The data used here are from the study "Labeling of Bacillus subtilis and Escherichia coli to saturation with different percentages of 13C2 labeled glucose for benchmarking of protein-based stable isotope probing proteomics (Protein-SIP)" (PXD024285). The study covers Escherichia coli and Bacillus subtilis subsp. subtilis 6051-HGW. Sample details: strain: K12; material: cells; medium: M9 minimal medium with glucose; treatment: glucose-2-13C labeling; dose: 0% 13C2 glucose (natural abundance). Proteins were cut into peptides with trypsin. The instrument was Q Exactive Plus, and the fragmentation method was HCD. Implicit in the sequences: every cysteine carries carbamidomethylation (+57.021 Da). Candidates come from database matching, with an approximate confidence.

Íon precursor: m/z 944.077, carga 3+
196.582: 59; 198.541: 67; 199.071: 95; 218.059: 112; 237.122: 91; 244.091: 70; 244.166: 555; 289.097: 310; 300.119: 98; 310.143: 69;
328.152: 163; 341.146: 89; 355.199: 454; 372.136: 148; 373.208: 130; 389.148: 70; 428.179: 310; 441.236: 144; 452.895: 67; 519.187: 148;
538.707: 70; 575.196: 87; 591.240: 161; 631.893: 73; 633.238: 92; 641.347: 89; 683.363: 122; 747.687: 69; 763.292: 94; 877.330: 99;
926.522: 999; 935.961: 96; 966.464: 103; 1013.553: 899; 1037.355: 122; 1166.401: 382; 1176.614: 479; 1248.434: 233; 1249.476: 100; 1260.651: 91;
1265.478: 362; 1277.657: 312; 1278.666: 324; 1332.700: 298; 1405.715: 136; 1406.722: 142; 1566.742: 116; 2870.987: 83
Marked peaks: internal CG = 218.059; internal DQ = 244.091; y2 = 244.166; internal CGA = 289.097; b3 = 300.119; internal PTE = 328.152; internal PDQ = 341.146; y3-H2O = 355.199; y3 = 373.208; internal CEV = 389.148; b4 = 428.179; internal PTEL = 441.236; b5 = 591.240; internal PTELIE = 683.363; b7 = 763.292; b8 = 877.330; y8 = 926.522; y9 = 1013.553; b9 = 1037.355; b10 = 1166.401; y10 = 1176.614; b11-NH3 = 1248.434; y11-NH3 = 1260.651; b11 = 1265.478; y11 = 1277.657; y11 13C = 1278.666; y13 = 1405.715; y13 13C = 1406.722
Sequences that fit:
  SPDQYGDNCEVCGATYSPTELIEPK [95%]
Modifications: only the fixed ones; Bond coverage: 15 of 24; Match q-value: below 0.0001; Taxon: Escherichia coli; Precursor neutral mass: 2829.209 Da; Residues whose order the peaks leave open: S1-D3, G6-D7, G13-A14, P18-I22, P24-K25